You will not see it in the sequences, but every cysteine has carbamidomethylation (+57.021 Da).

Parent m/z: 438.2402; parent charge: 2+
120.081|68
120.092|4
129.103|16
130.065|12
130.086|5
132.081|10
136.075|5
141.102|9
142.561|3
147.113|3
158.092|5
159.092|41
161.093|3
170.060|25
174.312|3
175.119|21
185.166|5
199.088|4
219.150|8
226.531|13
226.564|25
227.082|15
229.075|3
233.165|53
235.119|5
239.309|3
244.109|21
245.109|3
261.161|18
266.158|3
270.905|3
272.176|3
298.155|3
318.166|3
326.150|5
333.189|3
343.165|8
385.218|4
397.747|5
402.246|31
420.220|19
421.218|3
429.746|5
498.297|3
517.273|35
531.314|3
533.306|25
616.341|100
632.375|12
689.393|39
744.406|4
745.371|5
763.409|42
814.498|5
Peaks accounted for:
* 175.119 = y1 +R
* 333.189 = y3 +TG
* 420.220 = y4 +S
* 533.306 = y5 +I
* 632.375 = y6 +V
* 689.393 = y7 +G
* 244.109 = b2 +WG
* 158.092 = y1-NH3
* 159.092 = imm. W
Proposed peptide: WGVISTGR
Chance of being right: 99%
Not ruled out: none
Modified residues: none; Monoisotopic mass: 874.4661 Da; Matched intensity: 24%; Bond coverage: 6 of 7; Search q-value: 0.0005

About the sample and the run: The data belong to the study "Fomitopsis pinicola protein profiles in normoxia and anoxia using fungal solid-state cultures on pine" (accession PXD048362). The sample was prepared from Fomitopsis pinicola. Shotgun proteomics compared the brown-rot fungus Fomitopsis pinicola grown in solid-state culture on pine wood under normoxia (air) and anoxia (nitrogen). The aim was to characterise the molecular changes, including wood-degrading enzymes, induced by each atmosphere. Enzymatic digestion was performed using trypsin. Acquisition was done on Orbitrap Exploris 480.